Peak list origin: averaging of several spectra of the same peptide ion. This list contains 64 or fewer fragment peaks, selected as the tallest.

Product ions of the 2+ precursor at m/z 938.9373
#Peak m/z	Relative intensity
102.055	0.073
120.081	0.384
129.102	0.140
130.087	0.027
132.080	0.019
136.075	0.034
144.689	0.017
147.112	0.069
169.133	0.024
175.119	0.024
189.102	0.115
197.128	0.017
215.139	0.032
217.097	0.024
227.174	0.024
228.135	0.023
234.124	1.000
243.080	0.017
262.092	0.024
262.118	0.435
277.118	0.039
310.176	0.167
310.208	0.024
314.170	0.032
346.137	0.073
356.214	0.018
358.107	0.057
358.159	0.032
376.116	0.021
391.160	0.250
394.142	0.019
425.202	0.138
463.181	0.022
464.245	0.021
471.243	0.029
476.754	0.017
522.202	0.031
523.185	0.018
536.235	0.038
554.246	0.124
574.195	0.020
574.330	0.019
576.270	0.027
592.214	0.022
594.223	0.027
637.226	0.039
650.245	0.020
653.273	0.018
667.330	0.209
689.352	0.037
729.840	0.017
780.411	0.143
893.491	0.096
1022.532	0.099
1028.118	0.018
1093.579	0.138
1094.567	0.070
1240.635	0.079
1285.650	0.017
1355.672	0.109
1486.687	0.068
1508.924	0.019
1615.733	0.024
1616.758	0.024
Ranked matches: {"[Carbamidomethyl]-GFEMDFAELLLEDYK": "99%"}
Modified residues: carbamidomethylation on the N-terminus
Stretches of unproven order: G1-F2
Labelled peaks: immonium E (102.055) | immonium F (120.081) | y1-H2O (129.102) | y1-NH3 (130.087) | immonium Y (136.075) | y1 (147.112) | int. LL (227.174) | a2 (234.124) | b2 (262.118) | int. FE (277.118) | y2 (310.176) | int. AEL (314.170) | int. ELL (356.214) | int. EMD-H2O (358.107) | int. LED (358.159) | int. EMD (376.116) | b3 (391.160) | int. MDF (394.142) | y3 (425.202) | int. DFAE (463.181) | int. LLED (471.243) | b4 (522.202) | int. FEMD (523.185) | y4-H2O (536.235) | y4 (554.246) | b5 (637.226) | y5 (667.330) | y6 (780.411) | y7 (893.491) | y8 (1022.532) | y9 (1093.579) | y9 iso1 (1094.567) | y10 (1240.635) | y11 (1355.672) | y12 (1486.687) | y13 (1615.733) | y13 iso1 (1616.758)

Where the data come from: Source species: Escherichia coli. Fragmented using HCD.